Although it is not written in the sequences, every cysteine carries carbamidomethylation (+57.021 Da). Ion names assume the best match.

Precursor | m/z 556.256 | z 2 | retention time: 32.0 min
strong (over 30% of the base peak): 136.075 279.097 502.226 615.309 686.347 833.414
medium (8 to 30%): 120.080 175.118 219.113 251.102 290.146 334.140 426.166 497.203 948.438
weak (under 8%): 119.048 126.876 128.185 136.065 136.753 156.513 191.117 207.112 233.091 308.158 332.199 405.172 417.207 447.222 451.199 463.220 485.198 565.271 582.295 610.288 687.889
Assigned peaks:
* 175.118 = y1 +R
* 290.146 = y2 +D
* 405.172 = y3 +D
* 502.226 = y4 +P
* 615.309 = y5 +L
* 308.158 = y5++
* 686.347 = y6 +A
* 833.414 = y7 +F
* 417.207 = y7++
* 948.438 = y8 +D
* 279.097 = b2 +YD
* 426.166 = b3 +F
* 497.203 = b4 +A
* 610.288 = b5 +L
* 485.198 = y4-NH3
* 251.102 = a2
* 582.295 = a5
* 191.117 = FA-CO internal
* 219.113 = FA internal
* 332.199 = FAL internal
* 334.140 = DFA internal
* 447.222 = DFAL internal
* 120.080 = imm. F
* 136.075 = imm. Y
Peptide: YDFALPDDR
Confidence: 0.99
Modifications: none
Elemental formula: C50H70N12O17
Theoretical neutral mass: 1110.4982 Da
Explained intensity: 93%
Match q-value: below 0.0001
Species: Ferrimicrobium acidiphilum
Specificity: one end was not made by the enzyme
Stretches of unproven order: none

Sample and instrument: The sample was prepared from Ferrimicrobium acidiphilum DSM 19497. Conditions of this sample: strain: DSM 19497; material: cells. Proteins were proteolysed with trypsin. Run on Orbitrap Fusion, fragmented with HCD.